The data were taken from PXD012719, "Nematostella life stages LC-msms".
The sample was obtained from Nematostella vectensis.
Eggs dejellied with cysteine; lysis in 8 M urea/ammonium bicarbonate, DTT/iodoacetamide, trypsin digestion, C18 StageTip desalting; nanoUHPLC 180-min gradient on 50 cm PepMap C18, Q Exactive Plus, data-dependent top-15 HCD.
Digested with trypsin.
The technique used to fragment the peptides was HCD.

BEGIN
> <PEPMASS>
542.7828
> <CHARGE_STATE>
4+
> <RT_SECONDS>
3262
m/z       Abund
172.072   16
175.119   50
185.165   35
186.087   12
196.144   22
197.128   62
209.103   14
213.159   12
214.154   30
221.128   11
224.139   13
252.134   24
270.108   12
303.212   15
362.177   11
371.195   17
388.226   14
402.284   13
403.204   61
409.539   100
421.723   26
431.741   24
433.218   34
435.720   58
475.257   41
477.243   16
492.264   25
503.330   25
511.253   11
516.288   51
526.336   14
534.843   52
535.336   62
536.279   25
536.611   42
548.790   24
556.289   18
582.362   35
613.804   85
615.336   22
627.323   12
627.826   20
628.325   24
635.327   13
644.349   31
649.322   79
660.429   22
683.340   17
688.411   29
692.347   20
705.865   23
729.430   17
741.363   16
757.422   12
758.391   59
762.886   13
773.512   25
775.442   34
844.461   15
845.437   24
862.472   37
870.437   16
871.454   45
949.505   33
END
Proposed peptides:
1. HASRPSPHLQDALNQLNNR, 99%
Modified residues: none; Calculated mass: 2167.0995 Da; Precursor mass error: +1.2 ppm; Explained intensity: 41%; Bonds covered: 12 of 18; Species: Nematostella vectensis; Measured neutral mass: 2167.102 Da
Labelled peaks: 409.539 [b11+++], 613.804 [b11++], 649.322 [b12++], 403.204 [y3], 758.391 [y6], 435.720 [b8++], 516.288 [y4], 175.119 [y1], 433.218 [b12+++], 644.349 [y5], 492.264 [b9++], 705.865 [b13++], 556.289 [b10++], 371.195 [b10+++], 870.437 [b8], 741.363 [y6-NH3], 209.103 [b2], 762.886 [b14++], 627.323 [b17+++]